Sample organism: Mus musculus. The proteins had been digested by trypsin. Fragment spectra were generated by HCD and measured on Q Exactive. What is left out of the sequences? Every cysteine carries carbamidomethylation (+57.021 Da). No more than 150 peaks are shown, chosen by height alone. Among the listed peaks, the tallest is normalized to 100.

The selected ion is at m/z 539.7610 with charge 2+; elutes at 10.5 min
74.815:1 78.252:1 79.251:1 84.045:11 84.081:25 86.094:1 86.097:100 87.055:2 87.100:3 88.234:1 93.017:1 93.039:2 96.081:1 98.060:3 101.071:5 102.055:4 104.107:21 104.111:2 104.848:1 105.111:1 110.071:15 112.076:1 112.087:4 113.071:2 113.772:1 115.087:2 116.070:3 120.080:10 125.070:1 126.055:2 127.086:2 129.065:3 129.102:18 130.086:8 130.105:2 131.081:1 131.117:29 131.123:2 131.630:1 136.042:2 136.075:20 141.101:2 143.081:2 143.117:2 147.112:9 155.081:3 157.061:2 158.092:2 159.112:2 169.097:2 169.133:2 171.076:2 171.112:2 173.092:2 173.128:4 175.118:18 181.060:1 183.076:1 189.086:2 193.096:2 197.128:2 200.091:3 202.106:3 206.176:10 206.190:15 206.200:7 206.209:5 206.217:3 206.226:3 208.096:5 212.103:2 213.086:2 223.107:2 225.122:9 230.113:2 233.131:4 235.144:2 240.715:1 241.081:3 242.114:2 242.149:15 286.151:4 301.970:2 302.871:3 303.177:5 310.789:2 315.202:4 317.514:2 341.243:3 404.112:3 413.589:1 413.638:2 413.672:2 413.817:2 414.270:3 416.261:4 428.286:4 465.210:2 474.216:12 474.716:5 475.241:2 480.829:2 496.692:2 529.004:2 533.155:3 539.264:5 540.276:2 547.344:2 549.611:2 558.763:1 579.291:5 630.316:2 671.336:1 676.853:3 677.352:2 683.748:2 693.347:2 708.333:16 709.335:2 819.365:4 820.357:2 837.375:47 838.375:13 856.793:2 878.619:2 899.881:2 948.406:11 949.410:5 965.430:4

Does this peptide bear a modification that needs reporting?
Yep: dioxidation on M5.

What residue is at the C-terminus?
R = arginine.

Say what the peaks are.
175.118,y1 +R
303.177,y2 +Q
416.261,y3 +L
579.291,y4 +M[Dioxidation]
708.333,y5 +E
837.375,y6 +E
965.430,y7 +Q
242.149,b2 +LQ
158.092,y1-NH3
286.151,y2-NH3
819.365,y6-H2O
948.406,y7-NH3
474.216,y7-H2O²⁺
225.122,b2-NH3
84.045,imm E-H2O
86.097,imm L/I
101.071,imm Q
102.055,imm E
112.087,imm R-NH3
87.100,imm L/I iso1
474.716,y7-H2O²⁺ iso1
709.335,y5 iso1
838.375,y6 iso1
949.410,y7-NH3 iso1

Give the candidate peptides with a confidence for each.
LQEEM[Dioxidation]LQR, 0.90